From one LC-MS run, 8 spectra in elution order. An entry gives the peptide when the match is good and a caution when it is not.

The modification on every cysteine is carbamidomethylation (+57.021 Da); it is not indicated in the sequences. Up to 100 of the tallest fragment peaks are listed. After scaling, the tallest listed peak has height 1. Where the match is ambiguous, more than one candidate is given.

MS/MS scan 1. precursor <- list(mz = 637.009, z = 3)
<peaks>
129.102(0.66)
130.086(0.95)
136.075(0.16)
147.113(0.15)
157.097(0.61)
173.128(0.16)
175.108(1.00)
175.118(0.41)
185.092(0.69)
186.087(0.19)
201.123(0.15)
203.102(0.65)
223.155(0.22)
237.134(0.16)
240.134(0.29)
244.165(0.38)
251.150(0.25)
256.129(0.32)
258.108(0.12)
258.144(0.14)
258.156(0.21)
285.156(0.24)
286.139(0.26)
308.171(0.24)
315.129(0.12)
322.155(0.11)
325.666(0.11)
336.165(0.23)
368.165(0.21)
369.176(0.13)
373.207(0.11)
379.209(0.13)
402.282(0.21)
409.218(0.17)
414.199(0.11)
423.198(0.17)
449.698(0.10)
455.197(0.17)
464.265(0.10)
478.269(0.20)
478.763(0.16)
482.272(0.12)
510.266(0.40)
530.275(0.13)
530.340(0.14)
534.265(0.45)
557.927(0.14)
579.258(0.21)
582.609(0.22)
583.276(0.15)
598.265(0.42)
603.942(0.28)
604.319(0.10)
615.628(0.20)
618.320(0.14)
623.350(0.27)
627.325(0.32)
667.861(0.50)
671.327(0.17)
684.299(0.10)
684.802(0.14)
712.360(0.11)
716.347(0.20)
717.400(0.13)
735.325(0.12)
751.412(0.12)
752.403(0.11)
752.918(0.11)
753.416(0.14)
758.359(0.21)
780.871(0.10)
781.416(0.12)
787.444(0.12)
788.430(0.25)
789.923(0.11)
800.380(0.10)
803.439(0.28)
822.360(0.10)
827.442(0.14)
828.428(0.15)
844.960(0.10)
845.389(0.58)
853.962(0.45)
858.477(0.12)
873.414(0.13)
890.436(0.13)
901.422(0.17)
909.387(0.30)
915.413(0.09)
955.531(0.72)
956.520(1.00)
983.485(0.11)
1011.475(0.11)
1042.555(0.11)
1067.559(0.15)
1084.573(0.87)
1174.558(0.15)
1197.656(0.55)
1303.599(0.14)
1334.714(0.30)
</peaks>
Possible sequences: {"TTTTAVHIQ(deam)PAQEQVRK": "95%"}
Modified residues: deamidation on Q9
Taxon: Homo sapiens
Matched peaks: y1-H2O (129.102), y1-NH3 (130.086), y1 (147.113), a2 (175.108), b2-H2O (185.092), b2 (203.102), b3-H2O (286.139), int. AVH (308.171), int. TTAV (373.207), y3 (402.282), int. TAVH (409.218), y8(2+) (478.269), y4 (530.340), y11(2+) (667.861), b7 (712.360), y12(2+) (717.400), y13(2+) (752.918), y13(2+) isotope (753.416), y6 (787.444), y14(2+) (803.439), y15-H2O(2+) (844.960), y15(2+) (853.962), y7 (858.477), y8 (955.531), y9 (1084.573), y10 (1197.656), y11 (1334.714)

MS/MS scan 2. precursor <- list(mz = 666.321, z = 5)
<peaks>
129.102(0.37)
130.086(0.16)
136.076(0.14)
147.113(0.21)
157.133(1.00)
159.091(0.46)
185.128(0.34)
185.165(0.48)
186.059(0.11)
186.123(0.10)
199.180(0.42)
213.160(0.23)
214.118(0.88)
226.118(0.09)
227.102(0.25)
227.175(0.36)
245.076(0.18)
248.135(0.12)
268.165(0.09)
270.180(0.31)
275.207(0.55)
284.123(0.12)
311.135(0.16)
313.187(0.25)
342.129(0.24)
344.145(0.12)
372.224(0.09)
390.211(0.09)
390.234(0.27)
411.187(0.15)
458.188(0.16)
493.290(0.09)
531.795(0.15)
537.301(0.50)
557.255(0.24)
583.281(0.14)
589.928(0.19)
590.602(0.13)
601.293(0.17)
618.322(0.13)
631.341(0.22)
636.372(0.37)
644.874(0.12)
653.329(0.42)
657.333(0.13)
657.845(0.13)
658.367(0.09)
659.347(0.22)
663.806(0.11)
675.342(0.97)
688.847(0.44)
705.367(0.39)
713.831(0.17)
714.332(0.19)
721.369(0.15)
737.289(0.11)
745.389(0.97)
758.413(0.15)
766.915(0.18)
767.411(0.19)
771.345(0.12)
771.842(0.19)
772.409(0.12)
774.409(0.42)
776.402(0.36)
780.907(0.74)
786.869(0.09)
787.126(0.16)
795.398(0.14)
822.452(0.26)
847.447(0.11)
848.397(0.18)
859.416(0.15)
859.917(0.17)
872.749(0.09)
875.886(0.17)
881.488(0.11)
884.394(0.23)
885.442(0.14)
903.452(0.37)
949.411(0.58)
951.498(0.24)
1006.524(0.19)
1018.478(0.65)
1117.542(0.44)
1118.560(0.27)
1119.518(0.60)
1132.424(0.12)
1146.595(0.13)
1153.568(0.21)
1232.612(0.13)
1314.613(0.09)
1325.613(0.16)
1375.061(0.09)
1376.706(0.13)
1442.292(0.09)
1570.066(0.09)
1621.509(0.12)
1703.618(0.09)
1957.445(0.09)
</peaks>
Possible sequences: {"AITQGN(deam)KAPARPAPDAPEDTGDSDEWVFDKK": "65%", "AITQ(deam)GNKAPARPAPDAPEDTGDSDEWVFDKK": "30%"}
The fragments leave the site open.
Taxon: Homo sapiens
Matched peaks under the best match: y1-H2O (129.102), y1-NH3 (130.086), y1 (147.113), a2 (157.133), Imm-W (159.091), b2 (185.128), b3-H2O (268.165), y2 (275.207), int. APD (284.123), int. PED (342.129), y3-H2O (372.224), y3 (390.234), int. PARPA (493.290), y4 (537.301), y15(3+) (589.928), y5 (636.372), y12(2+) (713.831), y12(2+) isotope (714.332), b15(2+) (745.389), b8-H2O (767.411), y13(2+) (771.345), y13(2+) isotope (771.842), b16-NH3(2+) (772.409), b16(2+) (780.907), y6 (822.452), y23(3+) (848.397), y15-NH3(2+) (875.886), y15(2+) (884.394), b18-NH3(2+) (885.442), y7 (951.498), b29(3+) (1018.478), y9 (1153.568), y11 (1325.613)

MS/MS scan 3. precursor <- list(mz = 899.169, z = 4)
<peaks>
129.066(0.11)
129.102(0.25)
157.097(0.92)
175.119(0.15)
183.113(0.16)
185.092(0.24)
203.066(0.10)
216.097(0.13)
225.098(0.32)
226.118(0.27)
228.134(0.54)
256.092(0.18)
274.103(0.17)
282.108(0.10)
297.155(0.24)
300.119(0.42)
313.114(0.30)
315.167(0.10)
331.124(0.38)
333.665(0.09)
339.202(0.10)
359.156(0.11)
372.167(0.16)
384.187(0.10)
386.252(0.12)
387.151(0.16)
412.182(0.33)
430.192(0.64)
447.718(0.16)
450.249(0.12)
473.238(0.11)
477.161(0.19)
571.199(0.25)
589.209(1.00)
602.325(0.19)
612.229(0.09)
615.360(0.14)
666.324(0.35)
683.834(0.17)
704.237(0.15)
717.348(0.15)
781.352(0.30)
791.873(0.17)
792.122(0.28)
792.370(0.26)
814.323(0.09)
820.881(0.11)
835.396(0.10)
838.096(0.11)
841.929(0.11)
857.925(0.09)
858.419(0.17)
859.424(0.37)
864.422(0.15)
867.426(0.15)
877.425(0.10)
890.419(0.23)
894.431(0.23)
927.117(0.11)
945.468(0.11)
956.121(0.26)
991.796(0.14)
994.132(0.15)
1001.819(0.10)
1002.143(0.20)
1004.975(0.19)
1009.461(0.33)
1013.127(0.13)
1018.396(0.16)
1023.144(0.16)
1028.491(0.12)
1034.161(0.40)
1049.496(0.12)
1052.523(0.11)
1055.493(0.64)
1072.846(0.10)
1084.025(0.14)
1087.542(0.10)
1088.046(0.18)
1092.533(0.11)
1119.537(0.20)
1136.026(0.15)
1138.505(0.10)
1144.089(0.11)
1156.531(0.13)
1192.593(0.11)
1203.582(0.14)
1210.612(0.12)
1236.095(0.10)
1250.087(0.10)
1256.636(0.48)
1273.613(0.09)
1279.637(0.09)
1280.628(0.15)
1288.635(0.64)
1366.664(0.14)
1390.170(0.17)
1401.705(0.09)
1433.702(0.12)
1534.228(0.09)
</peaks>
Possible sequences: {"VGASDPSDSSDPQIAKEREEEPLFDIDSEM(ox)RK": "99%"}
Modified residues: oxidation on M30
Taxon: Homo sapiens
Matched peaks: a2 (129.102), b2 (157.097), int. GAS (216.097), b3 (228.134), int. ASD-H2O (256.092), int. ASD (274.103), int. SDP-H2O (282.108), b4-H2O (297.155), int. SDP (300.119), b4 (315.167), int. GASD (331.124), y5(2+) (333.665), int. PQI (339.202), y3-CH4SO (386.252), int. SDPS (387.151), b5-H2O (412.182), b5 (430.192), y7(2+) (447.718), y3 (450.249), int. PLFD (473.238), int. PSDSSD (589.209), y5-CH4SO (602.325), y5 (666.324), y11(2+) (683.834), y6-CH4SO (717.348), y6 (781.352), y21(3+) (859.424), y7 (894.431), y8-CH4SO (945.468), y25(3+) (994.132), y8 (1009.461), b11 (1018.396), y26(3+) (1023.144), y27(3+) (1055.493), y17(2+) (1084.025), y18-CH4SO(2+) (1087.542), y18-CH4SO(2+) isotope (1088.046), y9-CH4SO (1092.533), y18(2+) (1119.537), y9 (1156.531), y21-CH4SO(2+) (1256.636), y21-H2O(2+) (1279.637), y21(2+) (1288.635), y11 (1366.664)

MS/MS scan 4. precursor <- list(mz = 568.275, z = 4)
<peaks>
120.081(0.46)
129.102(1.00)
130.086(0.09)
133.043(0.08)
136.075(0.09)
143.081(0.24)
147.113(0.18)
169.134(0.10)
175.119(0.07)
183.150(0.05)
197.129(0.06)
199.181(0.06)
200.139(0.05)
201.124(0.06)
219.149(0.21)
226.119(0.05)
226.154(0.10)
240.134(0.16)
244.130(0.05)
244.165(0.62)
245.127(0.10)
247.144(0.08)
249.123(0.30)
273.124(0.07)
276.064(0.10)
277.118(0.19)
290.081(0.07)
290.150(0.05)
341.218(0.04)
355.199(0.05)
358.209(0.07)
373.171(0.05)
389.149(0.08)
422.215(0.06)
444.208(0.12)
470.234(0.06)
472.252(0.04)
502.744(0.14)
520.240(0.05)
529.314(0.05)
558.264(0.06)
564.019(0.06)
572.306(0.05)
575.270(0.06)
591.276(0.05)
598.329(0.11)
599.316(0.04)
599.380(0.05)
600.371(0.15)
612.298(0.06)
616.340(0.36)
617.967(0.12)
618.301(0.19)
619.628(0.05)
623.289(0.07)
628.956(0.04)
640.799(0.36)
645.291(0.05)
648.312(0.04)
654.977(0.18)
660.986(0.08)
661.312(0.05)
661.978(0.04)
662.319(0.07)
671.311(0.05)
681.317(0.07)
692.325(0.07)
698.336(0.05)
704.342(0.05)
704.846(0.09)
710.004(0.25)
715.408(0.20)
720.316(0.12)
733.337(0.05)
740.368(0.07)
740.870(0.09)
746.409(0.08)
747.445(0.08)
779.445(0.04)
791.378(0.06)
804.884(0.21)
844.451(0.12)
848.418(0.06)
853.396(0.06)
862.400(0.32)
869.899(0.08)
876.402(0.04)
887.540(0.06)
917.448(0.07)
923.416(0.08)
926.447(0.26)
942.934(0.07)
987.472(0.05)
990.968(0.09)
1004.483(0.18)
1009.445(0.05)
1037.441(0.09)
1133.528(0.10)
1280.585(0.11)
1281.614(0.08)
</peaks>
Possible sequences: {"(carb)-VFEKDEAKFECEVSREPK": "99%"}
Modified residues: carbamylation on the N-terminus
Taxon: Homo sapiens
Matched peaks: Imm-F (120.081), y1-H2O (129.102), y1-NH3 (130.086), Imm-C(cam) (133.043), b1 (143.081), y1 (147.113), int. AK (200.139), y2-H2O (226.154), int. KD (244.130), y2 (244.165), int. FE-CO (249.123), int. FE (277.118), int. EC (290.081), b2 (290.150), y3-H2O (355.199), y6(2+) (358.209), int. EKD (373.171), int. CEV (389.149), int. KDEA (444.208), y11(3+) (470.234), int. EVSR (472.252), y8(2+) (502.744), int. FEKD (520.240), y4 (529.314), y9-H2O(2+) (558.264), precursor-NH3(4+) (564.019), y14(3+) (575.270), y5-H2O (598.329), y5-NH3 (599.316), y5 (616.340), y15(3+) (617.967), y15(3+) isotope (618.301), y10(2+) (640.799), b5-NH3 (645.291), y16(3+) (660.986), b5 (662.319), y11(2+) (704.846), y17(3+) (710.004), y6 (715.408), y12(2+) (740.368), y12(2+) isotope (740.870), y13(2+) (804.884), y7 (844.451), y14-H2O(2+) (853.396), b7 (862.400), y15-H2O(2+) (917.448), y15(2+) (926.447), y16(2+) (990.968), y8 (1004.483), y9 (1133.528), y10 (1280.585)

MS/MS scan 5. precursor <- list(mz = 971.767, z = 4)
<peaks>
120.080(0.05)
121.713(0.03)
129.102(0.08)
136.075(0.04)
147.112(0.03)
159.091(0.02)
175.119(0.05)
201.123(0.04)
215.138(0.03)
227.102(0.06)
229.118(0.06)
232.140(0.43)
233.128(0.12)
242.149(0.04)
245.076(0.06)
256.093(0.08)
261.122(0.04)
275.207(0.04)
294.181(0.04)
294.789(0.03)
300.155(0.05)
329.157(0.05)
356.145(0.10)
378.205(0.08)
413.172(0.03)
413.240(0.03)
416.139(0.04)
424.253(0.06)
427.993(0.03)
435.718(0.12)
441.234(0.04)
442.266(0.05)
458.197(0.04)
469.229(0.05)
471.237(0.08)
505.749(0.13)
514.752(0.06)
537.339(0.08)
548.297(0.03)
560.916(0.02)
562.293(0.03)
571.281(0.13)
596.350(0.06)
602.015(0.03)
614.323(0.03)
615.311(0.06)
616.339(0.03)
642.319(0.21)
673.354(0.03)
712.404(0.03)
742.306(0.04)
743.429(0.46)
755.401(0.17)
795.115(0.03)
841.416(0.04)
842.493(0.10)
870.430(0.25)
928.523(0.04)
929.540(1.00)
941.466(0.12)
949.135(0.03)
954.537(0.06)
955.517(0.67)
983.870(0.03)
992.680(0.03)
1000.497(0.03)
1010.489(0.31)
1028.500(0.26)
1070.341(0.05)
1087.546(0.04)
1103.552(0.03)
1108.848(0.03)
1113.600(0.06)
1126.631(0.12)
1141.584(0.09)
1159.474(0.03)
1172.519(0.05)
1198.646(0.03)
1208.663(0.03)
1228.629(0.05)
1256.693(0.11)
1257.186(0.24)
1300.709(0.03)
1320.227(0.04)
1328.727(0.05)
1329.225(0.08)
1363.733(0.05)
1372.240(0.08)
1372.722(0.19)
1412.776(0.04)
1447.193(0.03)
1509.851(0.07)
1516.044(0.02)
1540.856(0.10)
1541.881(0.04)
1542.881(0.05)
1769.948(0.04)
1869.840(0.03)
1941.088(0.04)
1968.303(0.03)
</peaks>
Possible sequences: {"RGDEIALDASISGSPYPTITWIKDENVIVPEEIKK": "99%"}
Modified residues: none
Taxon: Homo sapiens
Matched peaks: y1-H2O (129.102), Imm-Y (136.075), y1 (147.112), Imm-W (159.091), int. SI (201.123), int. TI (215.138), int. PE (227.102), int. LD (229.118), int. PY-CO (233.128), int. DE (245.076), int. PY (261.122), y2 (275.207), int. ALD (300.155), b3 (329.157), int. PEE (356.145), b7(2+) (378.205), y7-NH3(2+) (413.240), b8(2+) (435.718), b4 (458.197), int. PEEI (469.229), b9(2+) (471.237), b10-H2O(2+) (505.749), b10(2+) (514.752), b11-H2O(2+) (562.293), b5 (571.281), a6 (614.323), b6 (642.319), int. PYPTIT (673.354), int. PTITWI (712.404), y6 (743.429), b7 (755.401), y7 (842.493), b8 (870.430), b9 (941.466), b10-H2O (1010.489), b10 (1028.500), y19(2+) (1126.631), b11 (1141.584), y21(2+) (1256.693), y21(2+) isotope (1257.186), y24(2+) (1372.240), y13 (1540.856)

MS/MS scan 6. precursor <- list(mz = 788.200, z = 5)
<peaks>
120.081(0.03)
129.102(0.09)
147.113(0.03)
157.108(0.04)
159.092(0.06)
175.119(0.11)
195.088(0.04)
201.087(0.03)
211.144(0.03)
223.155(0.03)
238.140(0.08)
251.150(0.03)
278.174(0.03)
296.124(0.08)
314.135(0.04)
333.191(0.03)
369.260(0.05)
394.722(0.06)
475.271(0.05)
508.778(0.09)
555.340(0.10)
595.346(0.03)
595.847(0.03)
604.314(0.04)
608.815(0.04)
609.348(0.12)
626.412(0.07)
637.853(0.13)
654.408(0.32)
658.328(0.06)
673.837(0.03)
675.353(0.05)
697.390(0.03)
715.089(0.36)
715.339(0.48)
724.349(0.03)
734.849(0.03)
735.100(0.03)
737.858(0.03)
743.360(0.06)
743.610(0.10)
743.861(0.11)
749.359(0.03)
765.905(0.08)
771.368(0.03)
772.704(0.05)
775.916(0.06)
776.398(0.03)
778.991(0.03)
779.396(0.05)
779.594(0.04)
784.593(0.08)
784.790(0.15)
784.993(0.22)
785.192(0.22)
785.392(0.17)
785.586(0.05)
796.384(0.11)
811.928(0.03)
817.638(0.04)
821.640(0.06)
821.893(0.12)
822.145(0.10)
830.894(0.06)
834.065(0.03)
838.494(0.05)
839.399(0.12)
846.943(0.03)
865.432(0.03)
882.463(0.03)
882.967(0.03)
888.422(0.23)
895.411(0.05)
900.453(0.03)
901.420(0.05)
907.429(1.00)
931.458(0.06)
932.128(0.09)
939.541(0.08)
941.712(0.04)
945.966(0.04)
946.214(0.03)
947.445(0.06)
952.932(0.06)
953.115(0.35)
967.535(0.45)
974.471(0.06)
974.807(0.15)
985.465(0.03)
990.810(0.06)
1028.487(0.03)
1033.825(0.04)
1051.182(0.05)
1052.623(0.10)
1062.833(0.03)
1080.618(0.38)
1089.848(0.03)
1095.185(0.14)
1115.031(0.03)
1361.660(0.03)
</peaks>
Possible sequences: {"RLVWVPSELHGFEAAALRDEGEEEAEVELAESGRR": "90%"}
Modified residues: none
Taxon: Homo sapiens
Matched peaks: Imm-F (120.081), y1-H2O (157.108), Imm-W (159.092), y1 (175.119), int. HG (195.088), int. EA (201.087), int. LH-CO (223.155), y4(2+) (238.140), int. LH (251.150), b4(2+) (278.174), int. PSE-H2O (296.124), int. PSE (314.135), b3 (369.260), y7(2+) (394.722), y4 (475.271), y9(2+) (508.778), b4 (555.340), y5 (604.314), y11(2+) (608.815), b10(2+) (609.348), a5 (626.412), b11(2+) (637.853), b5 (654.408), y6-NH3 (658.328), y6 (675.353), y13(2+) (737.858), y21(3+) (772.704), precursor-H2O(5+) (784.593), precursor-NH3(5+) (784.790), precursor-NH3(5+) isotope (784.993), precursor-NH3(5+) 2nd isotope (785.192), precursor-NH3(5+) 3rd isotope (785.392), y22(3+) (796.384), y15-H2O(2+) (821.893), y15(2+) (830.894), b7 (838.494), y23(3+) (839.399), b15(2+) (846.943), b16(2+) (882.463), b16(2+) isotope (882.967), y24(3+) (888.422), y16(2+) (895.411), y8-NH3 (900.453), y25(3+) (907.429), b25(3+) (931.458), a8 (939.541), y17(2+) (952.932), y26(3+) (953.115), b8 (967.535), b26(3+) (974.471), b26(3+) isotope (974.807), y27(3+) (990.810), y28(3+) (1033.825), a9 (1052.623), y29(3+) (1062.833), b9 (1080.618), y30(3+) (1095.185)

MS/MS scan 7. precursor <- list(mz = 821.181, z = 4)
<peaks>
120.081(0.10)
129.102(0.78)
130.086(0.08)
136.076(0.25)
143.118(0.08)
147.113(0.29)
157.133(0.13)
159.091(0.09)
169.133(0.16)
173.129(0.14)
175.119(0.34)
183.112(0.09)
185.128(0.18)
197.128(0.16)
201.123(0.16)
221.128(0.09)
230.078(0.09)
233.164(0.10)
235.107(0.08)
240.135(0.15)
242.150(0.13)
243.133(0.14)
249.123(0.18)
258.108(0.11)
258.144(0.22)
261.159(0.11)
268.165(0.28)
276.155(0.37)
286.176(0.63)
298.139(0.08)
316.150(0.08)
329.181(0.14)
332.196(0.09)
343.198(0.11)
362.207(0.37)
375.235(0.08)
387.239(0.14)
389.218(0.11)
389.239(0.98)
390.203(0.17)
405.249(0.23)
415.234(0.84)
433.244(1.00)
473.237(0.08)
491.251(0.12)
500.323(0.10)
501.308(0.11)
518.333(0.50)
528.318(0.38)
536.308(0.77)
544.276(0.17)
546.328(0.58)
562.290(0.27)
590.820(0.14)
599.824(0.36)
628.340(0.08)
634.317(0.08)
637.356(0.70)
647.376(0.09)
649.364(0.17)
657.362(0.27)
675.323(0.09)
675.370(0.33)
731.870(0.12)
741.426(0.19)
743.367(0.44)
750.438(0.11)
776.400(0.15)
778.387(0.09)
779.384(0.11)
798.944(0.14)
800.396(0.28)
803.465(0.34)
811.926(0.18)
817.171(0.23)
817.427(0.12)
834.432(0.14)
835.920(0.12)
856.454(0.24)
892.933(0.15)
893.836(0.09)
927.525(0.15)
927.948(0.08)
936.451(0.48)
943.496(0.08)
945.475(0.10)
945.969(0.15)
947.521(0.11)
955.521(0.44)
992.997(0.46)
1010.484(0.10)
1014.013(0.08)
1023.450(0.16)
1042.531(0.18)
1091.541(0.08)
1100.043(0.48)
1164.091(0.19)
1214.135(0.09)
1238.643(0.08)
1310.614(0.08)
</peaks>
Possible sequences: {"RTLQEDLVKDVLSNAHIQNELEREFER": "99%"}
Modified residues: none
Taxon: Homo sapiens
Matched peaks: Imm-F (120.081), y1 (175.119), int. TLQ (343.198), b11(3+) (433.244), b10-H2O(2+) (590.820), b10(2+) (599.824), b5 (628.340), b11(2+) (649.364), y10(2+) (675.323), y11(2+) (731.870), b6 (743.367), y19(3+) (776.400), y12(2+) (800.396), y13(2+) (835.920), b7 (856.454), y14(2+) (892.933), a8 (927.525), y15-NH3(2+) (927.948), y15(2+) (936.451), b8 (955.521), y16(2+) (992.997), y17(2+) (1042.531), y18-NH3(2+) (1091.541), y18(2+) (1100.043), y19(2+) (1164.091)

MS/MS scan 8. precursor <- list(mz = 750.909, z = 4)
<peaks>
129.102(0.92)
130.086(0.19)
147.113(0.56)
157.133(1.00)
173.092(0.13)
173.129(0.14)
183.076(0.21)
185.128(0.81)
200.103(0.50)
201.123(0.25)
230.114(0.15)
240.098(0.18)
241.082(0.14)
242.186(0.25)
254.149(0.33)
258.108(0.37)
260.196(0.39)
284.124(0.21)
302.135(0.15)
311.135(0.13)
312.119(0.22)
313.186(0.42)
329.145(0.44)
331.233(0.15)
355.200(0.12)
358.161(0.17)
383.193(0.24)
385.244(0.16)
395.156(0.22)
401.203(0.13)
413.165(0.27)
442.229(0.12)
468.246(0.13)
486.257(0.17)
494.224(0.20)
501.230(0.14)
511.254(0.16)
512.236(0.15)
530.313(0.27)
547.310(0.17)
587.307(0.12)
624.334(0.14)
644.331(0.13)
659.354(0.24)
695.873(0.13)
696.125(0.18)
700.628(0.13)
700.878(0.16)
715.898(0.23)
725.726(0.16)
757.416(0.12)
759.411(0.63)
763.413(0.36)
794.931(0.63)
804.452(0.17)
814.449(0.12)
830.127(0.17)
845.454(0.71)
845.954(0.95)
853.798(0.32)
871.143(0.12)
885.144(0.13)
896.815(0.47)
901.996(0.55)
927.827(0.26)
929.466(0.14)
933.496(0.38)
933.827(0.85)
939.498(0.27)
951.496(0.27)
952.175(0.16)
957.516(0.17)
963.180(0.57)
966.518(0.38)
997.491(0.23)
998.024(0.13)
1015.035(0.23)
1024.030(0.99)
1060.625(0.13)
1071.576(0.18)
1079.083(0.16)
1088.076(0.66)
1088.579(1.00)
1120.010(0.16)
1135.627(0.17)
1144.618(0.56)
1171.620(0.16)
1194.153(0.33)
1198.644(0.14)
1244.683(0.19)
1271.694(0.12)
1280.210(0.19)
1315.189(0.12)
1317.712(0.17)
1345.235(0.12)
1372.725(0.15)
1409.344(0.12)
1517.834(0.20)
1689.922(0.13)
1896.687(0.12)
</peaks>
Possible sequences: {"IAQEATVLKDELTASLEEVRKESEALK": "99%"}
Modified residues: none
Taxon: Homo sapiens
Matched peaks: y1-H2O (129.102), y1-NH3 (130.086), y1 (147.113), a2 (157.133), int. AT (173.092), int. TV-CO (173.129), b2 (185.128), int. AQ (200.103), int. TV (201.123), int. QE-CO (230.114), int. QE-H2O (240.098), y2-H2O (242.186), int. QE (258.108), y2 (260.196), int. EAT-H2O (284.124), int. EAT (302.135), int. AQE-H2O (311.135), b3 (313.186), int. AQE (329.145), y3 (331.233), int. DEL (358.161), int. ATVL (385.244), int. EATV (401.203), b4 (442.229), int. LKDE (486.257), y9(2+) (530.313), y5 (547.310), y11(2+) (659.354), y12(2+) (715.898), y19(3+) (725.726), y13(2+) (759.411), y20(3+) (763.413), y14(2+) (794.931), y7 (804.452), y22(3+) (830.127), y15(2+) (845.454), y15(2+) isotope (845.954), y23(3+) (853.798), y24(3+) (896.815), y16(2+) (901.996), y25(3+) (939.498), b26(3+) (952.175), y17-H2O(2+) (957.516), y26(3+) (963.180), y17(2+) (966.518), y18-H2O(2+) (1015.035), y18(2+) (1024.030), y19-H2O(2+) (1079.083), y19(2+) (1088.076), y19(2+) isotope (1088.579), y20-H2O(2+) (1135.627), y20(2+) (1144.618), y10-NH3 (1171.620), y21(2+) (1194.153), b11 (1198.644), y22(2+) (1244.683), y23-NH3(2+) (1271.694), y23(2+) (1280.210), y11 (1317.712), y13 (1517.834), y15 (1689.922)

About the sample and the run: The sample originates from Homo sapiens. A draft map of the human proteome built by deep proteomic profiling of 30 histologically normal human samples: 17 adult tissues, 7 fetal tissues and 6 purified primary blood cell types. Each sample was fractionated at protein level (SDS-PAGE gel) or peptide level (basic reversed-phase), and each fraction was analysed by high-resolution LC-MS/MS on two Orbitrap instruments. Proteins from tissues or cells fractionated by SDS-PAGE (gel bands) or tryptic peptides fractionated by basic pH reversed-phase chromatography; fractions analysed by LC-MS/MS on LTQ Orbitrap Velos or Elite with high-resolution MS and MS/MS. For digestion, trypsin was used. The fragmentation method was HCD.